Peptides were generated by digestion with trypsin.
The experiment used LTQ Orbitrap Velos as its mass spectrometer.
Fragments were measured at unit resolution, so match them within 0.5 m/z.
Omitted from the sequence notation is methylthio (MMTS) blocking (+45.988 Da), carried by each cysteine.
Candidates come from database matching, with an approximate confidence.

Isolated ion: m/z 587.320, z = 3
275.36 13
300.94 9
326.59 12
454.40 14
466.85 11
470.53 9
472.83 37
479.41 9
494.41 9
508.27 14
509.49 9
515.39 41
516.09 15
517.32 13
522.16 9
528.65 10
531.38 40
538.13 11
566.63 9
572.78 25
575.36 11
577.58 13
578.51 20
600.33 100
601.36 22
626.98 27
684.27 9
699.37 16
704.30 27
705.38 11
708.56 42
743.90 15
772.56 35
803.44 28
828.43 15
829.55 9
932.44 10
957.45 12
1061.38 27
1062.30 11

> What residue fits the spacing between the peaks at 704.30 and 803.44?
The spacing of 99.14 matches valine (V), whose residue mass is 99.07.

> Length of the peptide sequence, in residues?
15 residues in total.

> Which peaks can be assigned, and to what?
* 466.85 = b8^2+
* 472.83 = y12^3+
* 479.41 = y8^2+
* 508.27 = b4
* 515.39 = y13^3+
* 522.16 = b9-18^2+
* 528.65 = y9^2+
* 531.38 = b9^2+
* 578.51 = y10^2+
* 600.33 = y5
* 601.36 = y5 M+1
* 626.98 = y11^2+
* 699.37 = y6
* 704.30 = b6
* 705.38 = b6 M+1
* 708.56 = y12^2+
* 772.56 = y13^2+
* 803.44 = b7
* 828.43 = y7
* 829.55 = y7 M+1
* 932.44 = b8
* 957.45 = y8
* 1061.38 = b9
* 1062.30 = b9 M+1

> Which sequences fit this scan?
TDKYPVVEEVPIDKK - confident, 99%

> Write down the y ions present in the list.
y5, y6, y7, y8, y9, y10, y11, y12 and y13.

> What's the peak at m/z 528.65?
The ion y9^2+ gives the peak at m/z 528.65; it corresponds to the last 9 residues (VEEVPIDKK), charge 2+.